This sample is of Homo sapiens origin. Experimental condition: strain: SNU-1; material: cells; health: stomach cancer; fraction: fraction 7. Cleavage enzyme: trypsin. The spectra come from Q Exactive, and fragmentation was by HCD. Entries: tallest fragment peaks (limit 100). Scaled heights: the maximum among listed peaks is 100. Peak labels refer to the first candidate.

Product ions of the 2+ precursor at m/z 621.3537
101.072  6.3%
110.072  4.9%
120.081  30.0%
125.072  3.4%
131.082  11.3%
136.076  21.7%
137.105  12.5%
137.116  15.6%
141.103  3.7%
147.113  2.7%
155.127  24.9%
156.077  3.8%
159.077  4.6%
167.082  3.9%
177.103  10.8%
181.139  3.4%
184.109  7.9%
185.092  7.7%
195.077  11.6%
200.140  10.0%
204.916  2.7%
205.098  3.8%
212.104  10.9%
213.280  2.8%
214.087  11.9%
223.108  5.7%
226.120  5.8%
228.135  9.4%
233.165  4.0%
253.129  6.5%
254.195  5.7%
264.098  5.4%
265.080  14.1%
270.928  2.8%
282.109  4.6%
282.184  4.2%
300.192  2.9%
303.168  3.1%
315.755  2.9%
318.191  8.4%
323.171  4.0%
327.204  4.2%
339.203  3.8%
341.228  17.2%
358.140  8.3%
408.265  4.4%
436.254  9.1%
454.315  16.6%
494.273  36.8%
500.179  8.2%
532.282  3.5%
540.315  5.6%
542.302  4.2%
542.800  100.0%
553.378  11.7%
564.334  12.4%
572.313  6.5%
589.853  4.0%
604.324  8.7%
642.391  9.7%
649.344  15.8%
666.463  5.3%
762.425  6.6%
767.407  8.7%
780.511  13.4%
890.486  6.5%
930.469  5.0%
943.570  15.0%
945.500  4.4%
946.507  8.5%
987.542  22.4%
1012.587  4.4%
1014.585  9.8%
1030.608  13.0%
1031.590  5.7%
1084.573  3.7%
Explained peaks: 155.127 = y1 +K[+8.0142], 254.195 = y2 +V, 341.228 = y3 +S, 454.315 = y4 +I, 553.378 = y5 +V, 666.463 = y6 +L, 780.511 = y7 +N, 943.570 = y8 +Y, 1030.608 = y9 +S, 564.334 = y10^2+ +P, 212.104 = b2 +NP, 137.116 = y1-H2O, 1012.587 = y9-H2O, 195.077 = b2-NH3, 282.109 = b3-NH3, 184.109 = a2, 282.184 = internal VIS-H2O, 300.192 = internal VIS, 327.204 = internal NLV, 136.076 = immonium Y
Interpretation: NPSYNLVISVK[+8.0142] (very high)
Calculated mass: 1240.6907 Da | Share of listed intensity explained: 30% | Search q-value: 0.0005 | Protein match: Cadherin-17 (CDH17, Q12864) | Residues: 204-214